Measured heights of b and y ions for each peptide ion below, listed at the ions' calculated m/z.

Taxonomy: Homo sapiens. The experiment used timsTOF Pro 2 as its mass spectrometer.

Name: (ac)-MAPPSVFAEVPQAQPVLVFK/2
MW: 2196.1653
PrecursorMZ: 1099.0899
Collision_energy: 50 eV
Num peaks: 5
625.301 28 b6
702.455 36 y6
972.450 100 b9
1126.662 82 y10
1225.730 36 y11

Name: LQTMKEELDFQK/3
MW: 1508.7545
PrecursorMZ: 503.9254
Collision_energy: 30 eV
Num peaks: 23
242.150 18 b2
275.171 34 y2
343.198 1 b3
422.240 25 y3
474.238 13 b4
518.769 22 y8(2+)
537.267 31 y4
584.289 24 y9(2+)
602.333 13 b5
618.302 9 b10(2+)
634.813 64 y10(2+)
650.351 50 y5
682.332 15 b11(2+)
698.842 32 y11(2+)
731.376 9 b6
779.393 12 y6
860.418 7 b7
908.436 100 y7
973.502 4 b8
1036.531 34 y8
1088.529 4 b9
1167.571 12 y9
1268.619 5 y10

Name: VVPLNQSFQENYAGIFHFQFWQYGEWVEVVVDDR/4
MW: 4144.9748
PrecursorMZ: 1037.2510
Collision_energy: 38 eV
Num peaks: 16
405.173 72 y3
409.281 81 b4
504.241 46 y4
558.788 85 y9(2+)
603.310 38 y5
651.382 49 b6
702.378 31 y6
831.421 100 y7
930.489 40 y8
972.984 7 b17(2+)
1116.568 67 y9
1245.611 39 y10
1302.632 21 y11
1341.150 26 b22(2+)
1515.714 57 b25(2+)
1567.228 84 y25(2+)

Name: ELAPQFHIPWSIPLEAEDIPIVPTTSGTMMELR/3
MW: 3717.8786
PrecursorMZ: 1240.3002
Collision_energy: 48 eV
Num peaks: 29
411.224 30 b4
417.246 23 y3
548.286 29 y4
661.826 5 y12(2+)
679.327 21 y5
686.351 48 b6
710.375 41 b12(2+)
766.894 54 y14(2+)
823.436 9 y15(2+)
879.964 27 b15(2+)
915.483 38 b16(2+)
924.428 19 y8
936.494 32 b8
980.990 34 y18(2+)
1025.475 15 y9
1037.518 25 b18(2+)
1045.511 47 y19(2+)
1094.060 100 b19(2+)
1126.523 26 y10
1142.586 16 b20(2+)
1150.579 23 y21(2+)
1199.128 35 b21(2+)
1223.576 28 y11
1248.662 26 b22(2+)
1297.189 23 b23(2+)
1306.658 20 b11
1322.644 30 y12
1419.742 18 b12
1532.781 26 y14

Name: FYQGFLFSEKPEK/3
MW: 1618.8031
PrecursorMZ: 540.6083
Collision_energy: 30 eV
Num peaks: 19
311.139 24 b2
359.193 31 y6(2+)
373.208 23 y3
432.727 24 y7(2+)
439.198 26 b3
501.303 24 y4
562.803 48 y9(2+)
591.314 36 y10(2+)
630.346 40 y5
643.287 22 b5
655.343 36 y11(2+)
717.378 57 y6
736.875 34 y12(2+)
737.356 16 b12(2+)
756.372 16 b6
864.446 100 y7
977.530 40 y8
1124.599 31 y9
1181.620 13 y10

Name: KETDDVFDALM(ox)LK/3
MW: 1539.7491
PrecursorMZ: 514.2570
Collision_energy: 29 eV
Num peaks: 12
147.113 6 y1
260.662 100 y4(2+)
474.219 40 b4
520.316 64 y4
589.246 58 b5
591.353 61 y5
688.315 31 b6
706.380 48 y6
853.449 15 y7
950.410 39 b8
1021.447 38 b9
1281.567 83 b11

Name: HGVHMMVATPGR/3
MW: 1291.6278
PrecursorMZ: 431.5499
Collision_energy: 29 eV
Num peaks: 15
232.140 52 y2
281.631 33 b5(2+)
294.156 32 b3
329.193 66 y3
347.152 46 b6(2+)
396.686 46 b7(2+)
430.241 19 y4
431.215 65 b4
432.204 25 b8(2+)
501.278 100 y5
562.255 33 b5
600.346 96 y6
693.296 36 b6
731.387 87 y7
862.427 23 y8

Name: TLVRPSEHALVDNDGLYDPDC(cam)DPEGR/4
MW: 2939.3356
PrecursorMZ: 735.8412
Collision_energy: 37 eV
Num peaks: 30
458.236 60 y4
460.751 40 b8(2+)
470.309 38 b4
473.190 100 y8(2+)
496.270 41 b9(2+)
530.704 35 y9(2+)
552.812 62 b10(2+)
573.263 19 y5
602.346 43 b11(2+)
612.235 37 y10(2+)
654.393 31 b6
659.859 43 b12(2+)
716.881 24 b13(2+)
733.293 29 y6
774.394 66 b14(2+)
783.436 8 b7
802.905 97 b15(2+)
848.320 22 y7
859.447 46 b16(2+)
920.495 15 b8
940.979 27 b17(2+)
945.373 69 y8
991.532 18 b9
998.492 20 b18(2+)
1060.400 35 y9
1104.616 9 b10
1203.684 15 b11
1223.463 20 y10
1242.061 26 b22(2+)
1318.711 12 b12

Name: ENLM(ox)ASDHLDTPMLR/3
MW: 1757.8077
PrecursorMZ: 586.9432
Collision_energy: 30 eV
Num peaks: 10
491.761 12 y8(2+)
549.274 100 y9(2+)
592.790 56 y10(2+)
617.344 46 y5
701.826 27 y12(2+)
732.371 29 y6
758.368 51 y13(2+)
792.855 34 b14(2+)
845.455 32 y7
914.367 26 b8